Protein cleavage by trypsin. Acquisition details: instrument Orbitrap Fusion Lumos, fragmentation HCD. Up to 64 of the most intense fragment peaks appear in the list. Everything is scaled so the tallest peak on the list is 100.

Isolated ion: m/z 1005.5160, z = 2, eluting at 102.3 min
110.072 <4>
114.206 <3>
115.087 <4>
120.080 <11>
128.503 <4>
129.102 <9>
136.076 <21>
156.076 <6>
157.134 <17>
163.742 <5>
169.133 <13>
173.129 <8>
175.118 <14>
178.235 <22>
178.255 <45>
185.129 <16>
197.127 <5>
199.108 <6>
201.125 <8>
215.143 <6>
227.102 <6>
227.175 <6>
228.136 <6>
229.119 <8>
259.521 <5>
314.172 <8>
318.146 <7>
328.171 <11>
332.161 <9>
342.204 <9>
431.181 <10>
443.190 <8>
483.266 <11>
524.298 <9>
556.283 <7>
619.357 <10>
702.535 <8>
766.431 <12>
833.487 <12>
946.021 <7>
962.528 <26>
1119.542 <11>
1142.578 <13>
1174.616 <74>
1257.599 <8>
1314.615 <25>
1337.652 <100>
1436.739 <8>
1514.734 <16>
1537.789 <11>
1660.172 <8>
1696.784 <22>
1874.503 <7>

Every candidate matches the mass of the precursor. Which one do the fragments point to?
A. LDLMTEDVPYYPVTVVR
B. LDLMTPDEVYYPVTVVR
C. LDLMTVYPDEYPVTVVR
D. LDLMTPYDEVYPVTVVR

Selected: C, LDLMTVYPDEYPVTVVR. Ion types: b and y; matched: 6 for A, 6 for B, 8 for C and 6 for D.

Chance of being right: 0.99
Peak labels: y1 at 175.118 | y7 at 833.487 | y8 at 962.528 | y10 at 1174.616 | y12 at 1436.739 | y13 at 1537.789 | b2 at 229.119 | b3 at 342.204 | b5-H2O at 556.283 | a2 at 201.125 | PV-CO internal at 169.133 | PV internal at 197.127 | MTV internal at 332.161 | imm. Y at 136.076